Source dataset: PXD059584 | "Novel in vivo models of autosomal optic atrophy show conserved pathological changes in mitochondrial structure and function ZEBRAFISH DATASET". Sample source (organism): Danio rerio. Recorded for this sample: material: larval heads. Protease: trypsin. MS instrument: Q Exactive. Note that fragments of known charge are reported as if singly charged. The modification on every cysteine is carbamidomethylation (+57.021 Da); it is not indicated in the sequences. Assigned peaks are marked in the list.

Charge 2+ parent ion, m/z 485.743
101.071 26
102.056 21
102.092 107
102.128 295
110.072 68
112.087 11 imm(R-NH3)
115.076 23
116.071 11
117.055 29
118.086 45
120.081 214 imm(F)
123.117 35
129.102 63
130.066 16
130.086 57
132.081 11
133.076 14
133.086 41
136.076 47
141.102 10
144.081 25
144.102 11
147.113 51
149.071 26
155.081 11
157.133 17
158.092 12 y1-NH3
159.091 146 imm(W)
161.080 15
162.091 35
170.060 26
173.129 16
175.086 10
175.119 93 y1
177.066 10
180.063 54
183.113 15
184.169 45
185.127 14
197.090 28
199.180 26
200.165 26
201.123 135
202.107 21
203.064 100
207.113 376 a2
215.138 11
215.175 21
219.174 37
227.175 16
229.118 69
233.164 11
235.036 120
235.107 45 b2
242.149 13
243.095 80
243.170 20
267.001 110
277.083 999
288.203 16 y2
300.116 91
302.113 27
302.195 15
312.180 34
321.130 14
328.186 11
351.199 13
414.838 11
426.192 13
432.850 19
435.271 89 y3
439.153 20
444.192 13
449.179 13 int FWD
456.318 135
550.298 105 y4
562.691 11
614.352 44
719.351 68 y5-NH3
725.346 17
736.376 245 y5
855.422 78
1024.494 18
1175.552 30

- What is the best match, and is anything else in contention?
  SFWDFIR
Assignment confidence: firm

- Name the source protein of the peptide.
  RUN domain-containing protein 3A (rundc3a, A7YDW0), residues 85 to 91; the same sequence is also encoded elsewhere (other genes: 2).

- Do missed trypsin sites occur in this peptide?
  None.